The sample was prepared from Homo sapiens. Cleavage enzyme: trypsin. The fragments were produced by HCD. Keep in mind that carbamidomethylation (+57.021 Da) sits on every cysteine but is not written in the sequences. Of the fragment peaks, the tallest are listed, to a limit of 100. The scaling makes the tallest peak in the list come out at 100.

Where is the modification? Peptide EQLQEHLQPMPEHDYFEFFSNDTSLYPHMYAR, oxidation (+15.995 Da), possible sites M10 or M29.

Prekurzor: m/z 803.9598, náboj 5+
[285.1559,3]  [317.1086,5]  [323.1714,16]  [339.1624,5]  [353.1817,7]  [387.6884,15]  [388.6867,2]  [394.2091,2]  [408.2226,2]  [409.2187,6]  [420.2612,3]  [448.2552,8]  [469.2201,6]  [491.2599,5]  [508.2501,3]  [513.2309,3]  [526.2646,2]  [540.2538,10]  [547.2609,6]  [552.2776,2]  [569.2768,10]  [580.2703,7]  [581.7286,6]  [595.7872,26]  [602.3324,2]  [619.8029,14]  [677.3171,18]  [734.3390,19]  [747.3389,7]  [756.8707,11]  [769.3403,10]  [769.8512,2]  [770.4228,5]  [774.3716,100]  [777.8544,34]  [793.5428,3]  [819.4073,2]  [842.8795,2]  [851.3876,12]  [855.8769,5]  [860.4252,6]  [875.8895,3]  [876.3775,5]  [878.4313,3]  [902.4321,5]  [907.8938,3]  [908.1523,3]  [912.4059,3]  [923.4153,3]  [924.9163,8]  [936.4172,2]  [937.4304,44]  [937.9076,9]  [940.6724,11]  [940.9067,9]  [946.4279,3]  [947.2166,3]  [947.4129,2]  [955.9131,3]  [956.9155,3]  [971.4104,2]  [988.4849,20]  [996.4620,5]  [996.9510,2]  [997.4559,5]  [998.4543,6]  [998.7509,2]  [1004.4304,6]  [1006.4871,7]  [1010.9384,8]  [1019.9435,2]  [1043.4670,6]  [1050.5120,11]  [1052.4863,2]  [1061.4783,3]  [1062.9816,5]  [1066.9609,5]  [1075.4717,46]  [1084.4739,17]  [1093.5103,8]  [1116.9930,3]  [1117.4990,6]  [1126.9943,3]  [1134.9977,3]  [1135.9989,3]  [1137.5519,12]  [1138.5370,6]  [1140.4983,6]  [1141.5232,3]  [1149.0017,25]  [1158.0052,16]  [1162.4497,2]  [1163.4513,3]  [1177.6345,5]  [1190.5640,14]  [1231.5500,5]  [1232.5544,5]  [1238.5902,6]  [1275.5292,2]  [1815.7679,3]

EQLQEHLQPM[Oxidation]PEHDYFEFFSNDTSLYPHMYAR, modified at M10. The ion evidence from y6 at 774.3716, y13++ at 777.8544 and y7 at 937.4304 matches a modified M10 and not a modification on M29.

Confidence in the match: confident
Identified fragments: 774.3716 y6 | 1075.4717 b17-H2O++ | 937.4304 y7 | 777.8544 y13++ | 1149.0017 b18-H2O++ | 988.4849 b8-H2O | 734.3390 y12++ | 677.3171 y5 | 1084.4739 b17++ | 1158.0052 b18++ | 387.6884 y6++ | 619.8029 y10++ | 851.3876 y14++ | 1137.5519 y9 | 1050.5120 y8 | 769.3403 y13-NH3++ | 569.2768 y9++ | 540.2538 y4 | 937.9076 b15-NH3++ | 1010.9384 b16-H2O++ | 924.9163 y15++ | 353.1817 b3-H2O | 747.3389 b6-H2O | 1006.4871 b8 | 1238.5902 y10 | 469.2201 y7++ | 860.4252 b7-H2O | 409.2187 y3 | 1232.5544 b10-H2O | 317.1086 int(SND) | 1062.9816 y17++ | 855.8769 b14-H2O++ | 339.1624 y5++ | 1231.5500 b19++ | 508.2501 int(LQEH) | 946.4279 b15++ | 1135.9989 y18-NH3++ | 878.4313 b7 | 1019.9435 b16++ | 842.8795 y14-NH3++ | 552.2776 b9++